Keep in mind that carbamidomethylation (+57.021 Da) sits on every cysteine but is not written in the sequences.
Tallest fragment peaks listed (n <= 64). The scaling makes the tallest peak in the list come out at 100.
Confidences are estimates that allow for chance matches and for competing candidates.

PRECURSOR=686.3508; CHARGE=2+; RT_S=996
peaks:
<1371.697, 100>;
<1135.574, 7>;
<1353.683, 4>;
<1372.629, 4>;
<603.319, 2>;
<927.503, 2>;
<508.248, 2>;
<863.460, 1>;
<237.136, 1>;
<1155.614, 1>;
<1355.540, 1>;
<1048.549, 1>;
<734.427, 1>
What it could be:
* HVSGQELLEGFR - fairly confident, 90%
Modifications: none | Calculated monoisotopic mass: 1370.6943 Da | Mass error: -5.3 ppm | Explained intensity: 91% | Taxon: Akkermansia muciniphila | Neutral mass: 1370.687 Da | Stretches of unproven order: H1-V2, G4-Q5, E9-R12
Explained peaks:
* 237.136 = b2
* 508.248 = y4
* 603.319 = y5-H2O
* 734.427 = y6
* 863.460 = y7
* 1048.549 = y9
* 1135.574 = y10
* 1371.697 = p

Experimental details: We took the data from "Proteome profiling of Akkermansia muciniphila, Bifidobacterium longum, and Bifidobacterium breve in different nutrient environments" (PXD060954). Organism(s): Akkermansia muciniphila ATCC BAA-835. The proteins were cleaved with trypsin. Spectrometer: timsTOF Pro.